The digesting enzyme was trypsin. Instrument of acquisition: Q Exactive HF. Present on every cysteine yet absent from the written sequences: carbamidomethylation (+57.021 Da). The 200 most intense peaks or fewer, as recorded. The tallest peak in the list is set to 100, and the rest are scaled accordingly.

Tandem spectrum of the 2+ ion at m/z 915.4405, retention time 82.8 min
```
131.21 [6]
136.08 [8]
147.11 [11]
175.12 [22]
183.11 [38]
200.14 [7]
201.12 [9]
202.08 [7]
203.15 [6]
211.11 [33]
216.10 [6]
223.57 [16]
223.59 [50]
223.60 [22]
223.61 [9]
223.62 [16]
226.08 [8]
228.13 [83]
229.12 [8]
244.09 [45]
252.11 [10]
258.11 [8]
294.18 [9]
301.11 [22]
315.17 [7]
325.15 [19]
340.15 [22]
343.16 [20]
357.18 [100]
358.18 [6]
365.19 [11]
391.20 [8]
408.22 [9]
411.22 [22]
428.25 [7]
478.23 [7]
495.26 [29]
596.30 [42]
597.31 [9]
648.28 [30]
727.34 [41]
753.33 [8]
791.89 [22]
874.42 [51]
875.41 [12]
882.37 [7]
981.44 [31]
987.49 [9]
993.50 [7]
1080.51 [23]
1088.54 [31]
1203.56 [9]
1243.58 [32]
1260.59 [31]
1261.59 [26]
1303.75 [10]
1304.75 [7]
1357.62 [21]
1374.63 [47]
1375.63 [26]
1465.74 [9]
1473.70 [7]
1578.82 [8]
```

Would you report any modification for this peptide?
No.

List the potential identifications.
LNEVNGDTLFMTSNFK - 99%

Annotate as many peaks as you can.
147.11 y1 +K
294.18 y2 +F
408.22 y3 +N
495.26 y4 +S
596.30 y5 +T
727.34 y6 +M
874.42 y7 +F
987.49 y8 +L
1088.54 y9 +T
1203.56 y10 +D
1260.59 y11 +G
1374.63 y12 +N
1473.70 y13 +V
228.13 b2 +LN
357.18 b3 +E
391.20 y3-NH3
478.23 y4-NH3
1357.62 y12-NH3
211.11 b2-NH3
340.15 b3-NH3
200.14 a2
201.12 internal-EV-CO
202.08 internal-SN
216.10 internal-NE-CO
226.08 internal-NE-H2O
229.12 internal-EV
244.09 internal-NE
325.15 internal-NEV-H2O
343.16 internal-NEV
358.18 b3 M+1
597.31 y5 M+1
875.41 y7 M+1
1261.59 y11 M+1
1375.63 y12 M+1

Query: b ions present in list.
b2 and b3.

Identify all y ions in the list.
y1, y2, y3, y4, y5, y6, y7, y8, y9, y10, y11, y12 and y13.